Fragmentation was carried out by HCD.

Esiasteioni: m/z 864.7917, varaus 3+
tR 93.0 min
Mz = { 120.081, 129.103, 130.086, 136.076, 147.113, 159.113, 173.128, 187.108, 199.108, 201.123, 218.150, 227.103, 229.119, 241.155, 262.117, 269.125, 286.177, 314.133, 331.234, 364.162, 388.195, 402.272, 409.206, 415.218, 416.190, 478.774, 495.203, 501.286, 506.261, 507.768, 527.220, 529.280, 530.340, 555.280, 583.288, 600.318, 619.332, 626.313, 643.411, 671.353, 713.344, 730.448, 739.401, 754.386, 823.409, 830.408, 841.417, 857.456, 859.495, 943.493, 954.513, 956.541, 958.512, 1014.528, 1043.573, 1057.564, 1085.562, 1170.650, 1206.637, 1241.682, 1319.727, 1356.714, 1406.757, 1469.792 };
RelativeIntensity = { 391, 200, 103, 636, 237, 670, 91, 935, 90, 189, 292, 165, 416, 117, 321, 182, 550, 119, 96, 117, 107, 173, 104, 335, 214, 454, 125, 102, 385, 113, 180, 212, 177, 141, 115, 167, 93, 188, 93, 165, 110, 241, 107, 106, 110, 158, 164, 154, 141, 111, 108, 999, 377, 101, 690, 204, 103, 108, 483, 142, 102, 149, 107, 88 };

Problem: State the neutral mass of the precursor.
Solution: The neutral mass is 2591.353 Da, from (m/z − 1.00728) × 3.

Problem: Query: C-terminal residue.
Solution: Lysine [K].

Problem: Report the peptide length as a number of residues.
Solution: The peptide is 25 residues long.

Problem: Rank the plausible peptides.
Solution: SVVEPGNFIAATSLYSPESIQAIAK 99%

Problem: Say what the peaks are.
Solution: 120.081: Imm-F; 129.103: y1-H2O; 130.086: y1-NH3; 136.076: Imm-Y; 147.113: y1; 159.113: a2; 187.108: b2; 199.108: int. EP-CO; 201.123: y2-NH3; 218.150: y2; 227.103: int. EP; 229.119: int. VE; 262.117: int. NF; 269.125: int. PGN; 286.177: b3; 314.133: int. SPE; 331.234: y3; 402.272: y4; 415.218: b4; 416.190: int. PGNF; 478.774: y9^2; 529.280: int. PGNFI; 555.280: int. PESIQ; 600.318: int. PGNFIA; 626.313: int. PESIQA; 643.411: y6; 730.448: y7; 830.408: b8; 859.495: y8; 943.493: b9; 956.541: y9; 1014.528: b10; 1043.573: y10; 1057.564: a11; 1085.562: b11; 1206.637: y11; 1319.727: y12; 1406.757: y13